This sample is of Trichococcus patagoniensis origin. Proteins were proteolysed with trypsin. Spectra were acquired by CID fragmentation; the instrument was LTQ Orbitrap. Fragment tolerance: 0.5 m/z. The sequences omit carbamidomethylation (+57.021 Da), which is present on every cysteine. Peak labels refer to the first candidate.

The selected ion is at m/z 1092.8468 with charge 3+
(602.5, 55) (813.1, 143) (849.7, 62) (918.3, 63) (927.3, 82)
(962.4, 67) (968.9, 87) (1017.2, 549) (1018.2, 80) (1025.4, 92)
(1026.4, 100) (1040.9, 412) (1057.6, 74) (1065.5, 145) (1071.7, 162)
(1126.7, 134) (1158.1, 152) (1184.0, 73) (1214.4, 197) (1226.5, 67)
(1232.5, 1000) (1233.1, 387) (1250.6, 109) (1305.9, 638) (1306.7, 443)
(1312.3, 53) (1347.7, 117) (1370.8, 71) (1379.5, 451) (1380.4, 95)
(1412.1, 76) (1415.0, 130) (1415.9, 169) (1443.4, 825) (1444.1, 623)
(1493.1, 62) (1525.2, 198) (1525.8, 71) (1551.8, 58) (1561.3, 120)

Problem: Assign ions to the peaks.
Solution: 962.4 y8; 968.9 y16++; 1026.4 y17++ +D; 1126.7 y19++ +SI; 1184.0 y20++ +D; 1232.5 y21++ +P; 1305.9 y22++ +F; 1379.5 y23++ +M(ox); 1415.0 y24++ +A; 1443.4 y25++ +G; 1525.2 y26++ +Y; 1017.2 y26+++; 1040.9 y27+++ +A; 1025.4 b10; 927.3 b17++; 1158.1 b21++; 1214.4 b22++ +I; 1370.8 y23-H2O++

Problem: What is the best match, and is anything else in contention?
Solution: GVAYGAM(ox)FPDSIDTM(ox)HQANEFIALDDLFR [near certain, 99%]